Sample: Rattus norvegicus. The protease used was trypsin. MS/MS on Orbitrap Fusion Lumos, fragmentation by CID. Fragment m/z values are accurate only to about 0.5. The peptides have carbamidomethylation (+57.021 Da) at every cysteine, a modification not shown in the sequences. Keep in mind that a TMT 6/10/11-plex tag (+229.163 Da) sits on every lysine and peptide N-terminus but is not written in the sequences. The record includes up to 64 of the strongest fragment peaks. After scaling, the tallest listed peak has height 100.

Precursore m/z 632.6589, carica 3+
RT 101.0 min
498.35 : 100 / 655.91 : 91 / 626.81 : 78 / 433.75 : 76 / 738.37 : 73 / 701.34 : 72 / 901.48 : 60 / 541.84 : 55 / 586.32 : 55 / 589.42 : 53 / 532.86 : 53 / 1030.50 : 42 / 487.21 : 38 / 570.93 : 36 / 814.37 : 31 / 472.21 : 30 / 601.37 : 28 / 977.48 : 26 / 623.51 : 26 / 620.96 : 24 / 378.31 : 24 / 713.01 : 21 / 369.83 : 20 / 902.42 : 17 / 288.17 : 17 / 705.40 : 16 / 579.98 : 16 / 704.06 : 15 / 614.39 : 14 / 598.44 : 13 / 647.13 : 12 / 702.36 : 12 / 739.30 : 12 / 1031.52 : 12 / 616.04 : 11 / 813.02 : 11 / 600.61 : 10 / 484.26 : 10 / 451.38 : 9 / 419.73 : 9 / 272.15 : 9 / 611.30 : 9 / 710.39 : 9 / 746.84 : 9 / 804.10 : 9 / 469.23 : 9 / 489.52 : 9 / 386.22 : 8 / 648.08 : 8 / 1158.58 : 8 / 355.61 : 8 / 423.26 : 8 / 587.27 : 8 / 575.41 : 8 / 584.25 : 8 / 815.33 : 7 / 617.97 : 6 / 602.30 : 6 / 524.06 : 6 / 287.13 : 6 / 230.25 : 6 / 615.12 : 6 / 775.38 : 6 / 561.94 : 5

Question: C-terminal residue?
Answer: Arginine, symbol R.

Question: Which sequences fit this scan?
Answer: IEEHQESLDVTNPR, probability 0.99

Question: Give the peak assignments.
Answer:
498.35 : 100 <b6++> / 655.91 : 91 <b9++> / 626.81 : 78 <prec-H2O+++> / 433.75 : 76 <b5++> / 738.37 : 73 <b4> / 701.34 : 72 <y6> / 901.48 : 60 <y8> / 541.84 : 55 <b7++> / 586.32 : 55 <y5> / 589.42 : 53 <b8-H2O++> / 532.86 : 53 <b7-H2O++> / 1030.50 : 42 <y9> / 487.21 : 38 <y4> / 570.93 : 36 <unassigned> / 814.37 : 31 <y7> / 472.21 : 30 <b2> / 601.37 : 28 <b3> / 977.48 : 26 <b6-H2O> / 623.51 : 26 <unassigned> / 620.96 : 24 <unassigned> / 378.31 : 24 <unassigned> / 713.01 : 21 <y12++> / 369.83 : 20 <b4++> / 902.42 : 17 <y8 M+1> / 288.17 : 17 <unassigned> / 705.40 : 16 <b10++> / 579.98 : 16 <y10++> / 704.06 : 15 <unassigned> / 614.39 : 14 <unassigned> / 598.44 : 13 <b8++> / 647.13 : 12 <unassigned> / 702.36 : 12 <y6 M+1> / 739.30 : 12 <b4 M+1> / 1031.52 : 12 <y9 M+1> / 616.04 : 11 <unassigned> / 813.02 : 11 <b12++> / 600.61 : 10 <unassigned> / 484.26 : 10 <unassigned> / 451.38 : 9 <y8++> / 419.73 : 9 <unassigned> / 272.15 : 9 <y2> / 611.30 : 9 <unassigned> / 710.39 : 9 <a4> / 746.84 : 9 <b11-H2O++> / 804.10 : 9 <b12-H2O++> / 469.23 : 9 <y4-H2O> / 489.52 : 9 <unassigned> / 386.22 : 8 <y3> / 648.08 : 8 <unassigned> / 1158.58 : 8 <y10> / 355.61 : 8 <unassigned> / 423.26 : 8 <unassigned> / 587.27 : 8 <y5 M+1> / 575.41 : 8 <unassigned> / 584.25 : 8 <b3-NH3> / 815.33 : 7 <y7 M+1> / 617.97 : 6 <unassigned> / 602.30 : 6 <b3 M+1> / 524.06 : 6 <unassigned> / 287.13 : 6 <unassigned> / 230.25 : 6 <unassigned> / 615.12 : 6 <unassigned> / 775.38 : 6 <unassigned> / 561.94 : 5 <unassigned>

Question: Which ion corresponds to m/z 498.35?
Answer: Ion b6++ is the peak at m/z 498.35: the first 6 residues (IEEHQE), charge 2+.

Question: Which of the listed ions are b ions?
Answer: b2, b3, b4, b5, b6, b7, b8, b9, b10 and b12.